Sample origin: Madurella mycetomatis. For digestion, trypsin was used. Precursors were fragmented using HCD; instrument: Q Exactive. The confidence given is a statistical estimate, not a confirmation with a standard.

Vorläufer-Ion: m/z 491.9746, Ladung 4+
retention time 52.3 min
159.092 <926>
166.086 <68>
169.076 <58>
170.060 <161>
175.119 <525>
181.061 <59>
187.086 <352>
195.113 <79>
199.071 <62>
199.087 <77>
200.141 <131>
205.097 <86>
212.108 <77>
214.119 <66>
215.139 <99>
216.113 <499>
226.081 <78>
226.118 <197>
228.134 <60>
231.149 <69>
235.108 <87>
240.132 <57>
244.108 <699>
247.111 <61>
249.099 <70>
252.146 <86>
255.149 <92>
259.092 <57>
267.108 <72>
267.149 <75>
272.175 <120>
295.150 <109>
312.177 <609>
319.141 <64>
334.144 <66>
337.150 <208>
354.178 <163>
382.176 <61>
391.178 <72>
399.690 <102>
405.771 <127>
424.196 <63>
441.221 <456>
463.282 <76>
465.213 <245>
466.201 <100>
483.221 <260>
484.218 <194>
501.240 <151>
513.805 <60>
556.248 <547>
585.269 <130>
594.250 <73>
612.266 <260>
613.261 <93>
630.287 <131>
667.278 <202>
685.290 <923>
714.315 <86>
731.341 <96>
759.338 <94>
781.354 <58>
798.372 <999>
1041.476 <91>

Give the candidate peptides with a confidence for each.
ENKEEFFGWLEDEHR (confidence 99%)

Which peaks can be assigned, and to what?
y6 = 798.372, Imm-W = 159.092, y5 = 685.290, internal GW = 244.108, y2 = 312.177, y4 = 556.248, y1 = 175.119, internal GW-CO = 216.113, y3 = 441.221, b4-H2O = 483.221, b5-H2O = 612.266, y5-H2O = 667.278, y7-NH3++ = 484.218, b3-H2O = 354.178, y2-NH3 = 295.150, y6++ = 399.690, b6-H2O = 759.338, y8 = 1041.476, internal FG = 205.097, b2-H2O = 226.081, y3-H2O++ = 212.108, y6-NH3++ = 391.178, internal EH = 267.108, internal EH-H2O = 249.099, y5-H2O++ = 334.144, y3-NH3 = 424.196, y6-NH3 = 781.354, internal EE = 259.092

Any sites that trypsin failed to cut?
Yes, 1; the enzyme did not cut after K3.

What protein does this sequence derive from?
Arginase (MMYC01_209557, A0A175VRU8), residues 212 to 226.